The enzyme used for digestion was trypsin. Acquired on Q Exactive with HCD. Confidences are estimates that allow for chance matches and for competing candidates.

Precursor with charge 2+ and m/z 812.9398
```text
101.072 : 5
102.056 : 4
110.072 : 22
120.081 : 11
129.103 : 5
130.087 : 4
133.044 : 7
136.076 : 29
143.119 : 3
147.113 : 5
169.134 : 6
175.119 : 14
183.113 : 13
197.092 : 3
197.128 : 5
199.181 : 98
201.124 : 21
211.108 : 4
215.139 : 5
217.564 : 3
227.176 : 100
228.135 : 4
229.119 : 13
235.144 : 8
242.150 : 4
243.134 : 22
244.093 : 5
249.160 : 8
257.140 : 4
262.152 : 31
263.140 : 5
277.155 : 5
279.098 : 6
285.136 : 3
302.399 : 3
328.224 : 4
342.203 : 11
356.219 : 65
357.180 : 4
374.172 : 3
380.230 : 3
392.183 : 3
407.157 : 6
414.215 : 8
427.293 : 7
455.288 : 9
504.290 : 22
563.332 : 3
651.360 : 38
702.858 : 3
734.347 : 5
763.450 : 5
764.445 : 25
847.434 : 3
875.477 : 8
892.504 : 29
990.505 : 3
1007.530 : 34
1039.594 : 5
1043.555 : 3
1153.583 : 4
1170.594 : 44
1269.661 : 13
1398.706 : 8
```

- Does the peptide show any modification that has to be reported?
  Yes - a diglycine remnant of ubiquitin on K10.

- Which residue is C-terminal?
  Residue: arginine (R).

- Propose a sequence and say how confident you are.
  LLEVYDQLFK(+114.04)SR (confidence 0.99)

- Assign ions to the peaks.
  101.072 (imm. Q); 102.056 (imm. E); 120.081 (imm. F); 136.076 (imm. Y); 175.119 (y1); 199.181 (a2); 201.124 (int. EV-CO); 211.108 (int. EV-H2O); 215.139 (int. LE-CO); 227.176 (b2); 229.119 (int. EV); 235.144 (int. VY-CO); 242.150 (int. QL); 243.134 (int. LE); 244.093 (int. DQ); 262.152 (y2); 263.140 (int. VY); 279.098 (int. YD); 328.224 (a3); 342.203 (int. LEV); 356.219 (b3); 357.180 (int. DQL); 374.172 (int. EVY-H2O); 392.183 (int. EVY); 407.157 (int. YDQ); 427.293 (a4); 455.288 (b4); 504.290 (y3); 651.360 (y4); 764.445 (y5); 875.477 (y6-NH3); 892.504 (y6); 990.505 (y7-NH3); 1007.530 (y7); 1170.594 (y8); 1269.661 (y9); 1398.706 (y10)